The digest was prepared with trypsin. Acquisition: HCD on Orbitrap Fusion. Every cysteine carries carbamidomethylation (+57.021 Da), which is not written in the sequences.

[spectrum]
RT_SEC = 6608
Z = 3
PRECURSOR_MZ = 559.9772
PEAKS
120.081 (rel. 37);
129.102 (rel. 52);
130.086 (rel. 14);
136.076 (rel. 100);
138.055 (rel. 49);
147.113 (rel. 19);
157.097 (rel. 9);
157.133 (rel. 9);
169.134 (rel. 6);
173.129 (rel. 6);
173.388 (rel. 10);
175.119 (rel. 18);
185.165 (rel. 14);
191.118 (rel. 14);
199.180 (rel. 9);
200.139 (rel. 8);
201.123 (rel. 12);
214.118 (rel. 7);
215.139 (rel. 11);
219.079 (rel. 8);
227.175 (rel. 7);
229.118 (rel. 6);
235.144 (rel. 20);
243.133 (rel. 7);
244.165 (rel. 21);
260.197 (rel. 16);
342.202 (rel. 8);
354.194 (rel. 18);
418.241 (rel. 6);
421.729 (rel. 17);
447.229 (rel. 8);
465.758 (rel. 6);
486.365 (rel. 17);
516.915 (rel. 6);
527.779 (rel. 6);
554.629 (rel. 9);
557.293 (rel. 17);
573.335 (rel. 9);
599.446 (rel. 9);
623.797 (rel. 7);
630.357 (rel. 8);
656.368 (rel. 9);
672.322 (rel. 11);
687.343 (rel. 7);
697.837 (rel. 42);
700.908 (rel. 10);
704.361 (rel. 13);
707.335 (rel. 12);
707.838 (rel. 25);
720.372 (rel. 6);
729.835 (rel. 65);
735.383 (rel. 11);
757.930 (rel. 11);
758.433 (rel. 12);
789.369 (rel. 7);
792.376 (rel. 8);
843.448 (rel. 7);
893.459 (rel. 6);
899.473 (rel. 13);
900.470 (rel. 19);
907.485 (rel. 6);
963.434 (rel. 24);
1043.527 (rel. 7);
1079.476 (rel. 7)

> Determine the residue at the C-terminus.
Lysine (K)

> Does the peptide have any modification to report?
Modifications to report: none.

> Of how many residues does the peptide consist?
Residues: 14.

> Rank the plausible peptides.
YNSRTLDNDILLIK
How sure: 99%

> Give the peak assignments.
- 129.102: y1-H2O
- 130.086: y1-NH3
- 136.076: imm Y
- 147.113: y1
- 260.197: y2
- 342.202: internal DIL
- 486.365: y4
- 599.446: y5
- 700.908: y12++
- 735.383: b6
- 757.930: y13++
- 758.433: y13++ iso1
- 1079.476: b9

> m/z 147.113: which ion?
The signal at m/z 147.113 is annotated y1: the last residue (K), charge 1+.